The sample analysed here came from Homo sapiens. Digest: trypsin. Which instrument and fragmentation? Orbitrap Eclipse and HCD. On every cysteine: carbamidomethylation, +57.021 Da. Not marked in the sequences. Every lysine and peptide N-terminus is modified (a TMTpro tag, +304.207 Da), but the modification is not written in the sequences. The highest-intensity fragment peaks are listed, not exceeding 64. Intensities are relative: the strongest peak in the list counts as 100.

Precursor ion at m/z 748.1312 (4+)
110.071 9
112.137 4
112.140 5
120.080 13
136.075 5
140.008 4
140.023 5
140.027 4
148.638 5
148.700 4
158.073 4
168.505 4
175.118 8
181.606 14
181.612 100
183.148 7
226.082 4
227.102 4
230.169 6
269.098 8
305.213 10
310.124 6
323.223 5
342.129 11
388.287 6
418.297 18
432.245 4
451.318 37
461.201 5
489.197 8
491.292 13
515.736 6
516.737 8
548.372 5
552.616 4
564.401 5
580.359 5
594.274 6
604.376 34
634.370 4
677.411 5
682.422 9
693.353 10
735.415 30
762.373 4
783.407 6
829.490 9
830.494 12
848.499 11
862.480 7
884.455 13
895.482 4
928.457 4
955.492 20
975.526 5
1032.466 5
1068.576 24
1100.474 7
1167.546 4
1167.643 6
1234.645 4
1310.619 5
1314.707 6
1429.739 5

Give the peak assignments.
m/z 110.071: imm H
m/z 120.080: imm F
m/z 175.118: y1
m/z 305.213: cleaved tag
m/z 342.129: internal DEP
m/z 489.197: internal PEDF
m/z 491.292: b1
m/z 552.616: y15 3+
m/z 604.376: b2
m/z 735.415: b3
m/z 783.407: y7
m/z 830.494: b4-H2O
m/z 848.499: b4
m/z 884.455: y8
m/z 955.492: y9
m/z 1068.576: y10
m/z 1167.643: y11
m/z 1314.707: y12
m/z 1429.739: y13

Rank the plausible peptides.
WLMLQNDEPEDFVIATGEVHSVR [99%]

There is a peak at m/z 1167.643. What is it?
m/z 1167.643 represents y11, namely the last 11 residues (VIATGEVHSVR), charge 1+.

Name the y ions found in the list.
y1, y7, y8, y9, y10, y11, y12, y13 and y15.

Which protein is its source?
GDP-mannose 4,6 dehydratase (GMDS, O60547), residues 260 to 282.